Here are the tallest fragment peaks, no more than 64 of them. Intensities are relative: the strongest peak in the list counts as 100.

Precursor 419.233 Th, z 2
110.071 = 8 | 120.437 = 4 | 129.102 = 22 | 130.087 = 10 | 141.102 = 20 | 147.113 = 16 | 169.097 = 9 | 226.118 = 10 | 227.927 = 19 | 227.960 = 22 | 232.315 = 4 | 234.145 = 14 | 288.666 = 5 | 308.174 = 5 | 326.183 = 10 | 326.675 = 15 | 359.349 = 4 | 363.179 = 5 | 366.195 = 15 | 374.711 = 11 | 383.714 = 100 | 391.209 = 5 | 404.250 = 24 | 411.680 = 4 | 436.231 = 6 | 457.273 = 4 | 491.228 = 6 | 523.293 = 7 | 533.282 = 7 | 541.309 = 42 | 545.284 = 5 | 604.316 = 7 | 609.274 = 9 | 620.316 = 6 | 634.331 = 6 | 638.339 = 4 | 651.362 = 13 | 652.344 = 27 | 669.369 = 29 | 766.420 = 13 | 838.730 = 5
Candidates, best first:
  APQHGLSK (confident)
Theoretical neutral mass: 836.4505 Da
Explained intensity: 78%
Bonds covered: 6 of 7
Order not shown by the fragments: G5-L6
Fragment assignments:
110.071 = 8 [immonium H] | 120.437 = 4 [unknown] | 129.102 = 22 [y(1)-18] | 130.087 = 10 [y(1)-17] | 141.102 = 20 [a(2)] | 147.113 = 16 [y(1)] | 169.097 = 9 [b(2)] | 226.118 = 10 [int(PQ)] | 227.927 = 19 [unknown] | 227.960 = 22 [unknown] | 232.315 = 4 [unknown] | 234.145 = 14 [y(2)] | 288.666 = 5 [unknown] | 308.174 = 5 [int(HGL)] | 326.183 = 10 [y(6)-18^2+] | 326.675 = 15 [y(6)-17^2+] | 359.349 = 4 [unknown] | 363.179 = 5 [int(PQH)] | 366.195 = 15 [unknown] | 374.711 = 11 [y(7)-18^2+] | 383.714 = 100 [y(7)^2+] | 391.209 = 5 [unknown] | 404.250 = 24 [y(4)] | 411.680 = 4 [unknown] | 436.231 = 6 [int(QHGL)] | 457.273 = 4 [unknown] | 491.228 = 6 [unknown] | 523.293 = 7 [y(5)-18] | 533.282 = 7 [int(PQHGL)] | 541.309 = 42 [y(5)] | 545.284 = 5 [unknown] | 604.316 = 7 [b(6)] | 609.274 = 9 [unknown] | 620.316 = 6 [int(PQHGLS)] | 634.331 = 6 [unknown] | 638.339 = 4 [unknown] | 651.362 = 13 [y(6)-18] | 652.344 = 27 [y(6)-17] | 669.369 = 29 [y(6)] | 766.420 = 13 [y(7)] | 838.730 = 5 [unknown]

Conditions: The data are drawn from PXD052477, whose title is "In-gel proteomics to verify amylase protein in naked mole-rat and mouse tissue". Organisms in this study: Mus musculus and Heterocephalus glaber. Recorded for this sample: extract: in-gel tryptic digest. The protease used was trypsin. The spectra come from Orbitrap Exploris 480, and fragmentation was by HCD.